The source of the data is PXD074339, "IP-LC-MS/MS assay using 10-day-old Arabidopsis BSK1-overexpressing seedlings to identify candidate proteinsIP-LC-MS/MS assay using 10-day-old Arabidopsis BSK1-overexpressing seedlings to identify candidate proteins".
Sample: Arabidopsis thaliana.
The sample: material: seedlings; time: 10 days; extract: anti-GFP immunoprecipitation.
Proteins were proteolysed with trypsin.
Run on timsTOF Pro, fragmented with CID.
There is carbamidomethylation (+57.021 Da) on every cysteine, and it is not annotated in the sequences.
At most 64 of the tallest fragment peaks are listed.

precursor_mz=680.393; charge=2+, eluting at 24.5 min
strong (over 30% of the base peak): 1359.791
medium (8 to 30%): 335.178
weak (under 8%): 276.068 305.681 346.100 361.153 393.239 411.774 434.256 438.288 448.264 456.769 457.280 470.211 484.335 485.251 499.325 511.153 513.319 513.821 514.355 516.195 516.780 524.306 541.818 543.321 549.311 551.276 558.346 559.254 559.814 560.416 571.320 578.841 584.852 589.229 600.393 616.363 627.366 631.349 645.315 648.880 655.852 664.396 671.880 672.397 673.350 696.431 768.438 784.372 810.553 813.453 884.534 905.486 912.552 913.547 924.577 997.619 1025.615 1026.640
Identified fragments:
| m/z | ion |
|---|---|
| 335.178 | y3 +MGK |
| 448.264 | y4 +L |
| 905.486 | y9 |
| 616.363 | y12^2 +GLR |
| 627.366 | b6 |
| 813.453 | b8 +SV |
| 912.552 | b9 +V |
| 456.769 | b9^2 |
| 1025.615 | b10 +L |
| 513.319 | b10^2 |
| 578.841 | b11^2 +M |
| 438.288 | b4-NH3 |
| 671.880 | p-NH3^2 |
| 1359.791 | p |
First choice: KGLRGDSVVLMGK [fairly high]
Modified residues: none
Theoretical neutral mass: 1358.7704 Da
Explained intensity: 64%
Bonds covered: 7 of 12
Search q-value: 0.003